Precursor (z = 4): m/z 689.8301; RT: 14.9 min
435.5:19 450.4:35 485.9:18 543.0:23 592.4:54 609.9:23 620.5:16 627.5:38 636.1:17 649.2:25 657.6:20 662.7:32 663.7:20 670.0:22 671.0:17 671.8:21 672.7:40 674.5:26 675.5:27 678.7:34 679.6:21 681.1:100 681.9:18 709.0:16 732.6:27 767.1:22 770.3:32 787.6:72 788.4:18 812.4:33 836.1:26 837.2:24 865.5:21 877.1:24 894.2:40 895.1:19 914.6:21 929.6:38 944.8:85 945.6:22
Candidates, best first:
#1 YSAHSSHVTNVSFTHSDSHLISTGGK - confident
Monoisotopic mass: 2755.2950 Da
Mass error: -1.4 ppm
Explained intensity: 43%
Cleavages seen: 9 of 25
Taxon: Equus caballus
Order taken from the database: Y1-H7, F13-D17, L20-K26
Annotation: y7 675.5, y8 +H 812.4, y9^2 +S 450.4, y15^2 787.6, y17^2 +NV 894.2, y18^2 +T 944.8, b7 770.3, b8^2 +V 435.5, b9^2 +T 485.9, b10^2 +N 543.0, b11^2 +V 592.4, b12^2 +S 636.1, b17^2 929.6, b18^3 +S 649.2

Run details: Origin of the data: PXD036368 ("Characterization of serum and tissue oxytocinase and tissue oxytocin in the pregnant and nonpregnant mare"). Species of origin: Equus caballus. Digestion: trypsin. MS instrument: Orbitrap Fusion. The fragment scans are low resolution (about ±0.5 m/z).